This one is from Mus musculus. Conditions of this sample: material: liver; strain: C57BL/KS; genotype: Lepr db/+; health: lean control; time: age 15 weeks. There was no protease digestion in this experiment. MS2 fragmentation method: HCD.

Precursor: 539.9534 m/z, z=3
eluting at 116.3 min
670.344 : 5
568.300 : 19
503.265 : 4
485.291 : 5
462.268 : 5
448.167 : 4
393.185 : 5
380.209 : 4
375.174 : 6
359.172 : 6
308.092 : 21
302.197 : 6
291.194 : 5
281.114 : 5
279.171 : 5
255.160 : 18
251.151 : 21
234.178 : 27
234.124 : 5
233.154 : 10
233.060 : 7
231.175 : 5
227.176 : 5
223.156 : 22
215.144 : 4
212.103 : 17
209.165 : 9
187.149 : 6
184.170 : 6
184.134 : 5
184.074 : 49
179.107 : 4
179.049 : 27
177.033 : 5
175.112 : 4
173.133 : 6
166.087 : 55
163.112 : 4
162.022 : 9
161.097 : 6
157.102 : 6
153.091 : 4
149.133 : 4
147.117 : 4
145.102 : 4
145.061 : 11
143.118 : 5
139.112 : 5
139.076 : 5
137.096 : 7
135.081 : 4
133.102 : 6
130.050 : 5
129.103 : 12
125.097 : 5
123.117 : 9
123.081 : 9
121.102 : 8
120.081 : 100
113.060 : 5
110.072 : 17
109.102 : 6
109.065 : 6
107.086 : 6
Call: HIFKPDVSPNFGLF
P(correct): 90%
Chemical formula: C79H112N18O19
Calculated mass: 1616.8351 Da
Error: +2.0 ppm
Backbone bonds with an ion: 4 of 13
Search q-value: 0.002
Protein match: Lysosome membrane protein 2 (Scarb2, O35114)
Location: 189-202
Fragment ions:
imm F	120.08
y1	166.09
a2	223.16
b2	251.15
b10 2+	568.30
imm H	110.07
internal PNF	359.17
y2	279.17
b12 2+	670.34
b3-H2O	380.21